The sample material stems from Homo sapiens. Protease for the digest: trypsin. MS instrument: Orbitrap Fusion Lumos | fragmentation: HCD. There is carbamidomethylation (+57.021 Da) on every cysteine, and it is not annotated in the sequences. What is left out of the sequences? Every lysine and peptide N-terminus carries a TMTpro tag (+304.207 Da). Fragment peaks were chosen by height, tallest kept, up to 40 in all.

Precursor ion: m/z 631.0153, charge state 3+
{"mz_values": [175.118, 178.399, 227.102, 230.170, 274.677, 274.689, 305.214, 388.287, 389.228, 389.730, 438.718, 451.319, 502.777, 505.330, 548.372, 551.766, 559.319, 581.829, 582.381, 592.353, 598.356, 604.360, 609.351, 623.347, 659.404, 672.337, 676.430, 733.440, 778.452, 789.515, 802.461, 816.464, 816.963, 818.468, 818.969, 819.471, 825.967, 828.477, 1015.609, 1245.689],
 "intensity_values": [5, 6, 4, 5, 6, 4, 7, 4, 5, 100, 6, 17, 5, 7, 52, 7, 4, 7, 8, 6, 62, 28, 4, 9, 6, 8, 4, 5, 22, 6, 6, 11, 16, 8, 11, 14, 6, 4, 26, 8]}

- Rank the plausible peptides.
  1) SRFT[+79.9663]PELQPK (confidence 85%)
2) S[+79.9663]RFTPELQPK (confidence 10%)

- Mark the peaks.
  int. PE = 227.102 | b2^2+ = 274.677 | y2^2+ = 274.689 | whole tag = 305.214 | b4-H3PO4^2+ = 389.730 | b4^2+ = 438.718 | y1 = 451.319 | b6-H3PO4^2+ = 502.777 | y2 = 548.372 | b6^2+ = 551.766 | b7-H3PO4^2+ = 559.319 | precursor-H3PO4^3+ = 598.356 | b8-H3PO4^2+ = 623.347 | y3-NH3 = 659.404 | b8^2+ = 672.337 | y3 = 676.430 | b4-H3PO4 = 778.452 | y4 = 789.515 | y6 = 1015.609 | b8-H3PO4 = 1245.689

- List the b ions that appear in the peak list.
  b2, b4, b6 and b8.

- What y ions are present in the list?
  y1, y2, y3, y4 and y6.

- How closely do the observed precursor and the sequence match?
  Expected m/z 631.0160; deviation -1.1 ppm.